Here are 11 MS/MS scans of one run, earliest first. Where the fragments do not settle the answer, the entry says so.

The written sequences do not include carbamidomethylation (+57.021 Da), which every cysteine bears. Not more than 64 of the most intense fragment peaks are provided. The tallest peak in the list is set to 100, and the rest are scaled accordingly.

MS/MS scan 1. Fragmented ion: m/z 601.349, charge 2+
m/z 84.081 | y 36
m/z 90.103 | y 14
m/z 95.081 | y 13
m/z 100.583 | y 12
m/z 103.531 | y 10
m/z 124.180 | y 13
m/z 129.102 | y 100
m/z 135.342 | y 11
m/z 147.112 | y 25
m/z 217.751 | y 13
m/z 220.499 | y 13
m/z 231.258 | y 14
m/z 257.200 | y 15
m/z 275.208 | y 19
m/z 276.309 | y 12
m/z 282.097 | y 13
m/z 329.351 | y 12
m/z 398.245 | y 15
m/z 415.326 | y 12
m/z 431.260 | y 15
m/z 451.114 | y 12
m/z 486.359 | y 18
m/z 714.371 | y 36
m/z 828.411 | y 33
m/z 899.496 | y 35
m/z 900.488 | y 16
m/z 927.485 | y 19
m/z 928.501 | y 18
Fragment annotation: nothing assigned
First choice: not identified

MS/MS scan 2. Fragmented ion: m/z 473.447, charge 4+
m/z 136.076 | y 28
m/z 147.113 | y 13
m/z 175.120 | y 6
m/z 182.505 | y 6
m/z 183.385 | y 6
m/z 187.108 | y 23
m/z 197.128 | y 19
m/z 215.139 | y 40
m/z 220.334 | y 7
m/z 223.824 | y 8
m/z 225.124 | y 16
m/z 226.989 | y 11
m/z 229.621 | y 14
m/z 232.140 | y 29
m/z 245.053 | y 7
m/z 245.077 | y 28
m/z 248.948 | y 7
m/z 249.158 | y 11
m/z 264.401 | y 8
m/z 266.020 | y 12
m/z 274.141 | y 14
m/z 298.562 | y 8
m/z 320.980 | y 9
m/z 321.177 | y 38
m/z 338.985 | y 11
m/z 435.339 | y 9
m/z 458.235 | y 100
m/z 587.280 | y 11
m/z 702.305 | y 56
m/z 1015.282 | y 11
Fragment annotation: nothing assigned
First choice: unidentified

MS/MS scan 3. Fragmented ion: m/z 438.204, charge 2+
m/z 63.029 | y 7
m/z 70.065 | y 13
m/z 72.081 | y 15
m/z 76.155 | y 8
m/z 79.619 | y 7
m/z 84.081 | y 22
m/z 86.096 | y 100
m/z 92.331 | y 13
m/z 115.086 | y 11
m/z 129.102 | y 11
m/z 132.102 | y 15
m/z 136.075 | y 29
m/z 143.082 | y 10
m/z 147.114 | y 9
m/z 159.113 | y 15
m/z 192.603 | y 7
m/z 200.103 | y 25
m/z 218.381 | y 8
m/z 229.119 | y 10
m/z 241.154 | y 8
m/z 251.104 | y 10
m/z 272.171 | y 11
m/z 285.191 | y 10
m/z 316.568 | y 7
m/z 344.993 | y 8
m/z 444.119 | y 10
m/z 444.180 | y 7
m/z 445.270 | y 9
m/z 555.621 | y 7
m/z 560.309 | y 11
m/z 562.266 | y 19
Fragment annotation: nothing assigned
First choice: no reliable match

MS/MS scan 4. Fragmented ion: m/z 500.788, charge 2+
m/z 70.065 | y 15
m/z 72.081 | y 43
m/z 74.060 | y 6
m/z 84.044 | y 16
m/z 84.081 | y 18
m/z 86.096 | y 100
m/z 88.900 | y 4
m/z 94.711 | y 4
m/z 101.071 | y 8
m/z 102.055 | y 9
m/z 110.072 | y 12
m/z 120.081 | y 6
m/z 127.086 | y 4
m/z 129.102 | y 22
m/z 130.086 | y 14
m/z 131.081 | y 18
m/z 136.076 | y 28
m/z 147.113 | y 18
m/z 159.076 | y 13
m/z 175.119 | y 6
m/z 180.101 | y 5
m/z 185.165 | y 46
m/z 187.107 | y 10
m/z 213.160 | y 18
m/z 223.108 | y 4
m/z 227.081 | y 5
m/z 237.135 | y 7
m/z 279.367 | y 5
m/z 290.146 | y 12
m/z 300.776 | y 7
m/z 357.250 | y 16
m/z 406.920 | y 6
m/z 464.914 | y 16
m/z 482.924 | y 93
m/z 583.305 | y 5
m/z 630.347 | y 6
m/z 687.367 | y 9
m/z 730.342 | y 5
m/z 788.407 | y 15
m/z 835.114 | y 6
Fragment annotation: nothing assigned
First choice: no reliable match

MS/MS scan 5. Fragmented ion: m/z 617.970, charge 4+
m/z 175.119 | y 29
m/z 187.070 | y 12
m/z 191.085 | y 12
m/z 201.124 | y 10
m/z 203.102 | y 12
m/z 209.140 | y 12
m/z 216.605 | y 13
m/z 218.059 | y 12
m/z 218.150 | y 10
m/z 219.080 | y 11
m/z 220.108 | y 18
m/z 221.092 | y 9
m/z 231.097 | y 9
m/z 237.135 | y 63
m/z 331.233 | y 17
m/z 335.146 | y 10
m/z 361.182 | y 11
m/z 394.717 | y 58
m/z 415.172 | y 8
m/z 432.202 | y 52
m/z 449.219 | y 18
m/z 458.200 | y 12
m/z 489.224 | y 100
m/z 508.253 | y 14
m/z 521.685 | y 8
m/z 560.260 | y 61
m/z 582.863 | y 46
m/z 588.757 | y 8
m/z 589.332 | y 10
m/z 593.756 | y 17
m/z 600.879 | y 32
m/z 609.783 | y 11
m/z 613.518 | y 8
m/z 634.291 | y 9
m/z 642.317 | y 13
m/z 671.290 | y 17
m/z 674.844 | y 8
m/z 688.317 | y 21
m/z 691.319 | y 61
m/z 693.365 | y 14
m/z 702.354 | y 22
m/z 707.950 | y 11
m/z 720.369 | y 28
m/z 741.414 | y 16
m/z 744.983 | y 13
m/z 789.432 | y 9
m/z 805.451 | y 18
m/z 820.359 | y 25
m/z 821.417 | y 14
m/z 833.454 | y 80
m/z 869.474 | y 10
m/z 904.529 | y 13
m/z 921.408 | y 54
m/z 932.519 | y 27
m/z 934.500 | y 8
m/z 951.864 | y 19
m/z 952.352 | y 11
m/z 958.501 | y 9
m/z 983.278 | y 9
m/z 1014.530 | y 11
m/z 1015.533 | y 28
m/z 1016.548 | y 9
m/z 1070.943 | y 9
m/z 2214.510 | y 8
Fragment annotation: nothing assigned
First choice: none found

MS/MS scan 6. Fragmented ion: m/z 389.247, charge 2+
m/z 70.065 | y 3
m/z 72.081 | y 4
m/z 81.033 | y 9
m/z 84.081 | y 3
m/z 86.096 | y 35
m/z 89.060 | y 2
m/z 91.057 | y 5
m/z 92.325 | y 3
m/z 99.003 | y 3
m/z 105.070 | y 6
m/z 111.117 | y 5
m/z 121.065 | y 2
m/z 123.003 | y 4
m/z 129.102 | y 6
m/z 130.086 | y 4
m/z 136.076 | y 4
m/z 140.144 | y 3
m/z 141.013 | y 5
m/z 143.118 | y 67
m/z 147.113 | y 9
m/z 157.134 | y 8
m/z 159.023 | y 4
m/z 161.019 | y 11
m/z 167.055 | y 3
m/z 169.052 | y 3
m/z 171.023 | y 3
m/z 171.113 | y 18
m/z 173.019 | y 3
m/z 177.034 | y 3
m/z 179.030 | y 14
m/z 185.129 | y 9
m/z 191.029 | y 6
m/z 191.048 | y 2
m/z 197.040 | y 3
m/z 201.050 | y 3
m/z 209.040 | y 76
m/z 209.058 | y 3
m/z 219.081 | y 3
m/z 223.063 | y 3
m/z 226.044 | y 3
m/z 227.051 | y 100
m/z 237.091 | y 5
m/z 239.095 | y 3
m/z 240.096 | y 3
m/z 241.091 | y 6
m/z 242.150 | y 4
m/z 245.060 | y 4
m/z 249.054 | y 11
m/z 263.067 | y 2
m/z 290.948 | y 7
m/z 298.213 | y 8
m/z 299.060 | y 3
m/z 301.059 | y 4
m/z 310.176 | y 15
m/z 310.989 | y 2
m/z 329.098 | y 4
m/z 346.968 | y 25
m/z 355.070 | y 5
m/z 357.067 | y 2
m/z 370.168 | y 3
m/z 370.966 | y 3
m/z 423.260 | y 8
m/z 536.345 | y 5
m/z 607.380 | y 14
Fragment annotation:
ion	m/z
y1 +K	147.113
y2 +Y	310.176
y3 +L	423.260
y4 +I	536.345
y5 +A	607.380
b2 +GL	171.113
b3 +A	242.150
y1-H2O	129.102
y1-NH3	130.086
a2	143.118
internal LAI	298.213
Imm-K-NH3	84.081
Imm-L/I	86.096
Imm-Y	136.076
First choice: GLAILYK
Certainty: likely, 75%

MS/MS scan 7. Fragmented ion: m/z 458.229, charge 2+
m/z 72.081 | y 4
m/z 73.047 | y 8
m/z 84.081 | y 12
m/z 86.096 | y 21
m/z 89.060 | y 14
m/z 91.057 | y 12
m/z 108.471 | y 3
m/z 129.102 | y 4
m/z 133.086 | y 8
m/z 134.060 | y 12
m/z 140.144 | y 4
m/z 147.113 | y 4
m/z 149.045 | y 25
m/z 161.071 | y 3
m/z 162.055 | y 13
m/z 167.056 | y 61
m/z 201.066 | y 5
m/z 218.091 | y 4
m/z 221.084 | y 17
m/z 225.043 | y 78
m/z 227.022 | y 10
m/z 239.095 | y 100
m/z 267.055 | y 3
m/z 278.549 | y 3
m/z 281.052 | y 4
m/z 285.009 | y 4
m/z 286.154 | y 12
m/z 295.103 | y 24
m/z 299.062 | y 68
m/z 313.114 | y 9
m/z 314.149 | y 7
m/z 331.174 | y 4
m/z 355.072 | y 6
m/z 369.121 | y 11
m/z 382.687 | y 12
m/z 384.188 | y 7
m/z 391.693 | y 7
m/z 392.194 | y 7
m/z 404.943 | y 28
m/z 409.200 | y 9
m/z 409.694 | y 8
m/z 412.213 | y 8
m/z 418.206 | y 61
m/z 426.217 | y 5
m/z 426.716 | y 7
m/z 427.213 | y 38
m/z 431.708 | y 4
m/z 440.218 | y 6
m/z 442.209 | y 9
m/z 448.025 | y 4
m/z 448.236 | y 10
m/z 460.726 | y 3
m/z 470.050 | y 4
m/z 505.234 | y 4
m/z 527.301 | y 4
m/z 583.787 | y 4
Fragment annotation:
ion	m/z
y1 +K	147.113
b3 +SSR	331.174
b4 +S	418.206
b5 +S	505.234
y1-H2O	129.102
b3-NH3	314.149
Imm-K-NH3	84.081
First choice: SSRSSTYK
Certainty: unlikely, 25%

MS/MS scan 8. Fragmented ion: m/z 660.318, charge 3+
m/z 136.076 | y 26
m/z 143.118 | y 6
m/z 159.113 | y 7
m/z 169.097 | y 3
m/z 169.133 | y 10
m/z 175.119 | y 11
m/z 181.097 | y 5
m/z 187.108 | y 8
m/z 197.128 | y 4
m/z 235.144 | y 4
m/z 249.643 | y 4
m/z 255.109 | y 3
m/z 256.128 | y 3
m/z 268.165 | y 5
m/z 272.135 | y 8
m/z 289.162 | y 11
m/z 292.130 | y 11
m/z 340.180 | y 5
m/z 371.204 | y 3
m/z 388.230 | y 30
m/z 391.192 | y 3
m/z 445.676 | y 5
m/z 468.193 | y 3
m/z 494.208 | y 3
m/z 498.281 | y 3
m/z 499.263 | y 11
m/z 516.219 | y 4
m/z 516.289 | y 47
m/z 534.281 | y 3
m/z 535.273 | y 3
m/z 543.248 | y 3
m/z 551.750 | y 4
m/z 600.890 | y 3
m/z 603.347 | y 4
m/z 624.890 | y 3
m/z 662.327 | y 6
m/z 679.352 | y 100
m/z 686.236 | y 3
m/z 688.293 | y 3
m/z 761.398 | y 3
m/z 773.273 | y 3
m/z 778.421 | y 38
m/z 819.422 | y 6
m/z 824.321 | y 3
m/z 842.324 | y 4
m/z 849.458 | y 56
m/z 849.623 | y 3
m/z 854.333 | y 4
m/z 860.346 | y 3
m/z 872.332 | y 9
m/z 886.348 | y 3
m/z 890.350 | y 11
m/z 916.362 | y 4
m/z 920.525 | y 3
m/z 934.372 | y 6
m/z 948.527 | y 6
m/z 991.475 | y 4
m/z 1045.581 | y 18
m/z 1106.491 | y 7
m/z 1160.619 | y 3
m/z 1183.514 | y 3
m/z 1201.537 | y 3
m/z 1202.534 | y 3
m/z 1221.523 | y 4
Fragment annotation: nothing assigned
First choice: none found
Part of the spectrum fits: VDDGDSEISLDR/2 at m/z 660.80, with y1 175.119, y5 603.347, y7 819.422, y9 991.475, y10 1106.491, y11 1221.523

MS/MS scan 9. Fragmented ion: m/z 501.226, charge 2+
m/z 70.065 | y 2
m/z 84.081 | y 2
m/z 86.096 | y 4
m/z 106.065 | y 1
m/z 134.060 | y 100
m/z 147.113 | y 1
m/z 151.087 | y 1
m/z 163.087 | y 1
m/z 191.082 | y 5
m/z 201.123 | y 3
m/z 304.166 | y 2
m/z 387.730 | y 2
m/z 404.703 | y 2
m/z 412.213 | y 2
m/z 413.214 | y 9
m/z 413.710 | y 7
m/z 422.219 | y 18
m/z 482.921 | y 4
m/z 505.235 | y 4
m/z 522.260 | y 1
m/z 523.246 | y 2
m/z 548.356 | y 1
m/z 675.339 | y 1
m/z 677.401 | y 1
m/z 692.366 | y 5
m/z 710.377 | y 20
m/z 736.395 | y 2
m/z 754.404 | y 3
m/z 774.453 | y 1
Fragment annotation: nothing assigned
First choice: unknown

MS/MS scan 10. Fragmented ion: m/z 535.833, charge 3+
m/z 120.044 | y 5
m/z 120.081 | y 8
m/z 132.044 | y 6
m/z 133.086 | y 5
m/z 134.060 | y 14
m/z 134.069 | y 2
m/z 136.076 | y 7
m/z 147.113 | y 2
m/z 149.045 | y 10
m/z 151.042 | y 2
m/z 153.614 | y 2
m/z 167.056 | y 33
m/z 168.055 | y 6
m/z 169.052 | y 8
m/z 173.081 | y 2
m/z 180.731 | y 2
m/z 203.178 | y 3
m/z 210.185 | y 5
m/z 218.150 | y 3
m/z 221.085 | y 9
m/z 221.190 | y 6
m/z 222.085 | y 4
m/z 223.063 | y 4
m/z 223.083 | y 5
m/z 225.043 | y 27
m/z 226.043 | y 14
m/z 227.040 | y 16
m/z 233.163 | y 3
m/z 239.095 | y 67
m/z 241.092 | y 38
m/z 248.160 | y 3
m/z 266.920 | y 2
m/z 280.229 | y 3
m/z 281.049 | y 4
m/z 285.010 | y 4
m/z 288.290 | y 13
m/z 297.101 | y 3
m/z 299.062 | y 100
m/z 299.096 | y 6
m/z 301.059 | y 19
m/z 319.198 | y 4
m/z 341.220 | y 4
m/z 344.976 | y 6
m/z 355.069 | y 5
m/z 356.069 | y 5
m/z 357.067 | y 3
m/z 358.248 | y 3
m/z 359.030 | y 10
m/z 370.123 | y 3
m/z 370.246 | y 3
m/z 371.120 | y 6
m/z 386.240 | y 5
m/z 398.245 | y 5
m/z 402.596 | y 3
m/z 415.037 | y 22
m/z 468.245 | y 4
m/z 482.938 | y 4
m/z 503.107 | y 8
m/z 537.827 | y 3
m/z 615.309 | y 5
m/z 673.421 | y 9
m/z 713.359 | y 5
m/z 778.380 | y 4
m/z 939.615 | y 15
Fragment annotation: nothing assigned
First choice: no reliable match

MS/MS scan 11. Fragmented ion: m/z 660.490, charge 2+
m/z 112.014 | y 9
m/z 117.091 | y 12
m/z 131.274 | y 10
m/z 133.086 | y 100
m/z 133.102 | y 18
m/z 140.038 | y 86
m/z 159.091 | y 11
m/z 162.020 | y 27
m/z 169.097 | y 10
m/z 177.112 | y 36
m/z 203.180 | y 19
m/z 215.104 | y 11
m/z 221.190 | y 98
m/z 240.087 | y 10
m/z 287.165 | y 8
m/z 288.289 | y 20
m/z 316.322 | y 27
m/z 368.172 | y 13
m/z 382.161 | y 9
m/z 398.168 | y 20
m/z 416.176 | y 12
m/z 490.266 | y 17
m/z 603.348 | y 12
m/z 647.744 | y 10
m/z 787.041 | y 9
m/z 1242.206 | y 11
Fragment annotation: nothing assigned
First choice: no peptide assigned

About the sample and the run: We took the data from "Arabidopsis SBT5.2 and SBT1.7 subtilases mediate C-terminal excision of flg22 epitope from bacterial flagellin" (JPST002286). The study sought Arabidopsis apoplastic proteases that cleave bacterial flagellin at the C-terminus of the flg22 epitope. Proteins secreted into submerged culture medium were separated by native two-dimensional electrophoresis, active gel pieces were found with a fluorescence-quenching substrate and identified by in-gel digestion proteomics. Flagellin digests made with medium from wild-type and subtilase mutant plants were compared, and the leaf apoplast proteome was compared with the submerged culture medium proteome. The digesting enzyme was trypsin. Instrument = Q Exactive; fragmentation = HCD.